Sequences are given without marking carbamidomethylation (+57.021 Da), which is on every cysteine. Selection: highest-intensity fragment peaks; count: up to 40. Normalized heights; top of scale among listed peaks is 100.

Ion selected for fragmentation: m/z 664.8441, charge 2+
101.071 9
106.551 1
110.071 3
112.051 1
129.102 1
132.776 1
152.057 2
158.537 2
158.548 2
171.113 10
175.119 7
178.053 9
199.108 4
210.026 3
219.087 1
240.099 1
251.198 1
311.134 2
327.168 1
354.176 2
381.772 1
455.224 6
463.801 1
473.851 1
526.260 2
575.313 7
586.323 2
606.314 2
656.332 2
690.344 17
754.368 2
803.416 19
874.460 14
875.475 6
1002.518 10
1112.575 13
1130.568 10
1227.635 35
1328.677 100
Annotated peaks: 101.071 is immonium Q, 171.113 is a2, 175.119 is y1, 199.108 is b2, 327.168 is b3, 354.176 is int(PQQ), 455.224 is b4, 526.260 is b5, 575.313 is y5, 656.332 is precursor-NH3^2, 690.344 is y6, 754.368 is b7, 803.416 is y7, 874.460 is y8, 1002.518 is y9, 1112.575 is y10-H2O, 1130.568 is y10, 1227.635 is y11, 1328.677 is precursor
Ranking:
- TPQQALDTAVER | very high, 99%
Formula: C55H93N17O21; Calculated monoisotopic mass: 1327.6732 Da; Mass error: +0.3 ppm; Matched intensity: 86%; Cleavages seen: 8 of 11; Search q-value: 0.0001; Species: Escherichia coli; Measured neutral mass: 1327.674 Da; Order taken from the database: T8-E11

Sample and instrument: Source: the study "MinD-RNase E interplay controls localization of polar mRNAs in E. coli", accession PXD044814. The origin of the sample is Escherichia coli. Conditions of this sample: strain: chi1488 (minicell-producing); material: minicells (cell poles); extract: anti-GFP pull-down of MS2-GFP-bound RNA, on-bead tryptic digest. The digesting enzyme was trypsin. Acquisition instrument: Q Exactive Plus. Processing: isotope clusters collapsed and converted to charge 1; other peaks left as measured.